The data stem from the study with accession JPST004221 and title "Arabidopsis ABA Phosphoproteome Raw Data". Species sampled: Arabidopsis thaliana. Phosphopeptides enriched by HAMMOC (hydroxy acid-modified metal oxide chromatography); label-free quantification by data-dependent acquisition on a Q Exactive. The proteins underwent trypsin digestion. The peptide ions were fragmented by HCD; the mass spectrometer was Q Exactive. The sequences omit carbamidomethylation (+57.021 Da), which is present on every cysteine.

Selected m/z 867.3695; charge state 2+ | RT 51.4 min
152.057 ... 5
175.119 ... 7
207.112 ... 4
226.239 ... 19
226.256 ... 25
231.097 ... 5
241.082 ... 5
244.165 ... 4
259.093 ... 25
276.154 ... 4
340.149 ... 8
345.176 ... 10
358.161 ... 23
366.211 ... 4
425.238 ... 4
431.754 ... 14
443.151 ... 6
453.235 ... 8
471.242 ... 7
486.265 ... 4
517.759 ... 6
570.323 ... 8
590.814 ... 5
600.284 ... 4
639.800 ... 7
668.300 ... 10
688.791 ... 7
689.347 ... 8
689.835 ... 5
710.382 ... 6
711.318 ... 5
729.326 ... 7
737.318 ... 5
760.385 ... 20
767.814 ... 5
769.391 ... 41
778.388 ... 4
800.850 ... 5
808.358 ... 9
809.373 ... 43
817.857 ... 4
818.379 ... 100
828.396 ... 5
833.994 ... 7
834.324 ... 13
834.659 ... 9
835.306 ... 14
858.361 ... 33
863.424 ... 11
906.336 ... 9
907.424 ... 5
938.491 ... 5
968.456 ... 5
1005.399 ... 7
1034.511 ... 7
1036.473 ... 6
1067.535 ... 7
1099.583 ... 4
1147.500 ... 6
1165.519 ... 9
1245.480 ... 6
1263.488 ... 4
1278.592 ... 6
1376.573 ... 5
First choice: EEVIEEVAS(ph)PKS(ph)EK - high, 99%
Elemental formula: C67H114N16O33P2
Calculated monoisotopic mass: 1732.7209 Da
Error: +2.0 ppm
Backbone bonds with an ion: 10 of 13
Neutral mass: 1732.724 Da
Peak annotations:
152.057 ... 5 [?]
175.119 ... 7 [?]
207.112 ... 4 [?]
226.239 ... 19 [?]
226.256 ... 25 [?]
231.097 ... 5 [a2]
241.082 ... 5 [b2-H2O]
244.165 ... 4 [?]
259.093 ... 25 [b2]
276.154 ... 4 [y2]
340.149 ... 8 [b3-H2O]
345.176 ... 10 [y3-H3PO4]
358.161 ... 23 [b3]
366.211 ... 4 [?]
425.238 ... 4 [?]
431.754 ... 14 [?]
443.151 ... 6 [y3]
453.235 ... 8 [b4-H2O]
471.242 ... 7 [b4]
486.265 ... 4 [?]
517.759 ... 6 [?]
570.323 ... 8 [y5-H3PO4]
590.814 ... 5 [?]
600.284 ... 4 [b5]
639.800 ... 7 [y11-H3PO4++]
668.300 ... 10 [y5]
688.791 ... 7 [y11++]
689.347 ... 8 [y12-H3PO4++]
689.835 ... 5 [?]
710.382 ... 6 [?]
711.318 ... 5 [b6-H2O]
729.326 ... 7 [b6]
737.318 ... 5 [y6-H3PO4]
760.385 ... 20 [?]
767.814 ... 5 [?]
769.391 ... 41 [?]
778.388 ... 4 [?]
800.850 ... 5 [?]
808.358 ... 9 [y7-H3PO4]
809.373 ... 43 [?]
817.857 ... 4 [?]
818.379 ... 100 [prec-H3PO4++]
828.396 ... 5 [b7]
833.994 ... 7 [?]
834.324 ... 13 [?]
834.659 ... 9 [?]
835.306 ... 14 [y6]
858.361 ... 33 [prec-H2O++]
863.424 ... 11 [?]
906.336 ... 9 [y7]
907.424 ... 5 [y8-H3PO4]
938.491 ... 5 [?]
968.456 ... 5 [b9-H3PO4]
1005.399 ... 7 [y8]
1034.511 ... 7 [?]
1036.473 ... 6 [y9-H3PO4]
1067.535 ... 7 [?]
1099.583 ... 4 [?]
1147.500 ... 6 [?]
1165.519 ... 9 [y10-H3PO4]
1245.480 ... 6 [y10-H2O]
1263.488 ... 4 [y10]
1278.592 ... 6 [y11-H3PO4]
1376.573 ... 5 [y11]